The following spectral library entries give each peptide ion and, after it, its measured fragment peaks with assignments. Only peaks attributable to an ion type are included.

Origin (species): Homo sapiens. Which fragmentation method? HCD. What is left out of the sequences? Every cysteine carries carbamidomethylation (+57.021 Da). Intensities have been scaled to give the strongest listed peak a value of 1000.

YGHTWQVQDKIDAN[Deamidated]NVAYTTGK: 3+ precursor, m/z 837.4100
110.072 385 [imm H]
129.103 547 [y1-18]
130.087 121 [y1-17]
136.076 255 [imm Y]
147.113 233 [y1]
204.136 260 [y2]
230.079 295 [internal-N[Deamidated]N]
239.114 167 [internal-HT]
244.130 152 [internal-DK]
305.183 476 [y3]
358.153 613 [b3]
406.230 400 [y4]
441.191 119 [b4-18]
459.200 436 [b4]
569.294 343 [y5]
640.333 327 [y6]
645.282 200 [b5]
669.838 119 [b11-18^2]
670.336 139 [b11-17^2]
678.845 273 [b11^2]
698.363 202 [y13^2]
736.353 382 [b12^2]
739.398 189 [y7]
755.879 118 [y14^2]
764.044 506 [y20^3]
771.871 165 [b13^2]
772.371 184 [b13^2 M+1]
773.335 272 [b6]
811.390 122 [y15-17^2]
829.396 160 [b14^2]
831.405 693 [precursor-18^3]
853.444 589 [y8]
869.441 201 [y16^2]
869.938 274 [y16^2 M+1]
872.403 372 [b7]
886.409 205 [b15^2]
933.466 188 [y17^2]
968.471 572 [y9]
971.459 153 [b17^2]
1000.471 290 [b8]
1026.504 417 [y18^2]
1039.511 581 [y10]
1068.514 124 [y19-17^2]
1077.032 390 [y19^2]
1115.500 347 [b9]
1154.538 1000 [y11]
1267.629 348 [y12]
Reliability: 90%